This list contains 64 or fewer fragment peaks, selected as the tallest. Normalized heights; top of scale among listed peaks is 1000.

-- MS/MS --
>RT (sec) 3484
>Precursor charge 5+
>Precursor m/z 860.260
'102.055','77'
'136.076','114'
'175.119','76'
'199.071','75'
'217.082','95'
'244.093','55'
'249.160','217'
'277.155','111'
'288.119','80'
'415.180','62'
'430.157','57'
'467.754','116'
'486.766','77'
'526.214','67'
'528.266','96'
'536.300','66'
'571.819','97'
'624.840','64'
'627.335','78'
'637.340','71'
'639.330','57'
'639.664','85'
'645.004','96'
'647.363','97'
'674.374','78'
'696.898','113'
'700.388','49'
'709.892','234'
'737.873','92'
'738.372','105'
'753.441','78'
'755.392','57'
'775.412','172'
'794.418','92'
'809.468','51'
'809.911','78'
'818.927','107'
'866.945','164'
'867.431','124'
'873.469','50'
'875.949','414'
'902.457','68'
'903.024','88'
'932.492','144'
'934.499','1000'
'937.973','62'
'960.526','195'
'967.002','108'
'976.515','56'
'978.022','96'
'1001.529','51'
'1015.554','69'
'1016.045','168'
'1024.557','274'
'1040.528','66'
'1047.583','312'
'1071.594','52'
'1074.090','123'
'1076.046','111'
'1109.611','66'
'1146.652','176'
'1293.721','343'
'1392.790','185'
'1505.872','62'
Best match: YLPGHKLPENVVAMSNLSEAVQDADLLVFVIPHQFIHR (0.99)
Formula: C197H306N52O54S | Matched intensity: 78% | Protein's organism: Homo sapiens | Neutral mass: 4296.264 Da | Residues whose order the peaks leave open: Y1-L2, P3-L7, P8-V11, S18-E19, D23-L26, P32-H33, Q34-H37
Ion assignments:
* 102.055 = imm(E)
* 136.076 = imm(Y)
* 175.119 = y1
* 199.071 = int(SE-H2O)
* 217.082 = int(SE)
* 244.093 = int(EN)
* 249.160 = a2
* 277.155 = b2
* 288.119 = int(SEA)
* 415.180 = int(DADL)
* 430.157 = int(QDAD)
* 467.754 = y7++
* 624.840 = b11++
* 647.363 = y10++
* 674.374 = b12++
* 696.898 = y11++
* 700.388 = y5
* 709.892 = b13++
* 753.441 = y12++
* 775.412 = b14++
* 809.468 = b7
* 818.927 = b15++
* 866.945 = b16-H2O++
* 867.431 = b16-NH3++
* 875.949 = b16++
* 932.492 = b17++
* 934.499 = y7
* 960.526 = y16++
* 967.002 = b18-H2O++
* 1015.554 = y17-H2O++
* 1016.045 = y17-NH3++
* 1024.557 = y17++
* 1040.528 = b19++
* 1047.583 = y8
* 1074.090 = y18++
* 1076.046 = b20++
* 1109.611 = y19++
* 1146.652 = y9
* 1293.721 = y10
* 1392.790 = y11
* 1505.872 = y12

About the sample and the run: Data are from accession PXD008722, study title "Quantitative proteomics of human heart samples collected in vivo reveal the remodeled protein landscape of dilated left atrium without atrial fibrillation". Sample: Homo sapiens. Experimental condition: material: right atrium biopsy; clinical group: mitral valve regurgitation; fraction: 5. The proteins underwent trypsin digestion. These are HCD spectra acquired on Q Exactive.